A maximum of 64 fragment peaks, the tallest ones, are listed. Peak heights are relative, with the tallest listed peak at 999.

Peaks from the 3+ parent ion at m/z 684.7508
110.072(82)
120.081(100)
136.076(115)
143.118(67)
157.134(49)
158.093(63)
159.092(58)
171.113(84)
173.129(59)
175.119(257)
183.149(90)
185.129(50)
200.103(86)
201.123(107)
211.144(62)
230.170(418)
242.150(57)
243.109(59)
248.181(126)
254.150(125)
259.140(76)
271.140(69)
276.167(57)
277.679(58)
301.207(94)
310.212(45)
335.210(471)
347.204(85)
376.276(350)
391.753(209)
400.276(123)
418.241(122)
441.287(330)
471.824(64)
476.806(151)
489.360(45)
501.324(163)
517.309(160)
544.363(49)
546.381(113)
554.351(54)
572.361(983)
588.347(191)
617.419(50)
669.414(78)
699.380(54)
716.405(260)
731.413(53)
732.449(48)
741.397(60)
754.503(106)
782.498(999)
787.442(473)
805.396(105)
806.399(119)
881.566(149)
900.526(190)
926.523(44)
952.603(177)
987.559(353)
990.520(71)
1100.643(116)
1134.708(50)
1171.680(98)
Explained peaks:
ion	m/z
y1	175.12
y2	276.17
y3	347.20
y4	418.24
y5	517.31
y6	588.35
y7	716.41
y8	787.44
y9	900.53
y10	987.56
y11	1100.64
y12	1171.68
b1	301.21
b2	400.28
b3	501.32
b4	572.36
b5	669.41
b6	782.50
b7	881.57
b8	952.60
y1-NH3	158.09
y2-NH3	259.14
y7-NH3	699.38
b4-H2O	554.35
b10-H2O	1134.71
a4	544.36
a6	754.50
internal VA-CO	143.12
internal AL-CO	157.13
internal VA	171.11
internal VT-CO	173.13
internal PI-CO	183.15
internal AL	185.13
internal AQ	200.10
internal VT	201.12
internal PI	211.14
internal AVA	242.15
internal AQA	271.14
internal PIV	310.21
whole tag	230.17
Candidate: [TMT6plex]-AVTAPIVALSLAQAVAATR (very strong)
Modifications: a TMT 6/10/11-plex tag on the N-terminus; Calculated mass: 2051.2306 Da; Error: +0.0 ppm; Share of listed intensity explained: 69%; Backbone bonds with an ion: 18 of 18; From protein: Ribosomal RNA small subunit methyltransferase E (Synpcc7942_0806, Q31Q31); Species: Synechococcus elongatus
Likely interfering peptide: [TMT6plex]-AM[Oxidation]LEDIAVLTGGQLITEDAGLK[TMT6plex], charge 4, m/z 683.89; its peaks: y1 376.28, y2 489.36, y3 546.38, y4 617.42, y5 732.45, b5 805.40

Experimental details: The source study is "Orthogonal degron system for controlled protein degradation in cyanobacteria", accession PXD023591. Sample organism: Synechococcus elongatus PCC 7942 = FACHB-805. Acetone precipitation, TFE-assisted reduction/alkylation, trypsin/LysC digestion, C18 StageTip cleanup, TMT labelling and pooling; nanoLC C18 125-min gradient on Q Exactive HF-X, top-15 HCD DDA. Digested with trypsin.